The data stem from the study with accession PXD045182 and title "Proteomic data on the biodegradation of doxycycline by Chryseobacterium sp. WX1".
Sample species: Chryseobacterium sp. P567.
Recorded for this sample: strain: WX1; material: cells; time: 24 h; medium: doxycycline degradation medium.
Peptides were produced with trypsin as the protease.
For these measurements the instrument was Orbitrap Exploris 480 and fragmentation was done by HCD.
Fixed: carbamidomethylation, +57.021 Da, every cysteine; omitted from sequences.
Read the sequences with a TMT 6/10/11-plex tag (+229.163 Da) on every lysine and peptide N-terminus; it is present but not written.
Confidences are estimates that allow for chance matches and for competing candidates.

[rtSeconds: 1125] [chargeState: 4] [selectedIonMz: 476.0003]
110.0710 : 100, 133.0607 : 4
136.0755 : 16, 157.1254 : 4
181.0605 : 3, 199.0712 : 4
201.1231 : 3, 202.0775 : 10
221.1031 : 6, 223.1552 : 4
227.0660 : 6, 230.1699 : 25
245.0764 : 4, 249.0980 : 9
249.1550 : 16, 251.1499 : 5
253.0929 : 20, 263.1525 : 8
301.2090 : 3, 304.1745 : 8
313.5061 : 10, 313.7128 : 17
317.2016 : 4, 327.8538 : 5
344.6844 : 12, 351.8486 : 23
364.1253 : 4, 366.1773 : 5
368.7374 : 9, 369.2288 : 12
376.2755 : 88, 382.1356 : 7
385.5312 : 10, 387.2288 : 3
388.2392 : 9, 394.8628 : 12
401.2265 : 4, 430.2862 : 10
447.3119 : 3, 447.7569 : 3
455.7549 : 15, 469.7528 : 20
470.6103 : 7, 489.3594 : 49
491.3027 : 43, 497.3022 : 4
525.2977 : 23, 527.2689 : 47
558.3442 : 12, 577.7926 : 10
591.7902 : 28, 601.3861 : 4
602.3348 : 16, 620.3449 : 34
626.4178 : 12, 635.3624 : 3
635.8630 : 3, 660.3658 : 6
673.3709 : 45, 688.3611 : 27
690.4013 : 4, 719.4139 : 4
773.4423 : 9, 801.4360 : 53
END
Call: ASHYIHDEVEDK, probability 0.99
Mods: only the fixed ones; Elemental formula: C78[13C]8H131N19[15N]2O27; Calculated monoisotopic mass: 1899.9732 Da; Backbone bonds with an ion: 11 of 11; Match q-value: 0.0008; Residues the ladder does not order: none
Matched peaks:
110.0710	imm(H)
376.2755	y1
527.2689	b7 2+
491.3027	y2
620.3449	y3
591.7902	b8 2+
688.3611	b4
230.1699	tag ion
351.8486	b7 3+
525.2977	b3
469.7528	b6 2+
253.0929	int(HD)
602.3348	y3-H2O
136.0755	imm(Y)
344.6844	b4 2+
394.8628	b8 3+
313.5061	b6 3+
388.2392	b2
263.1525	b3 2+
382.1356	int(HDE)
660.3658	a4
227.0660	int(DE-H2O)
251.1499	int(IH)
366.1773	int(IHD)
719.4139	y4
401.2265	b5 2+
223.1552	int(IH-CO)
364.1253	int(HDE-H2O)
497.3022	a3
245.0764	int(DE)
301.2090	b1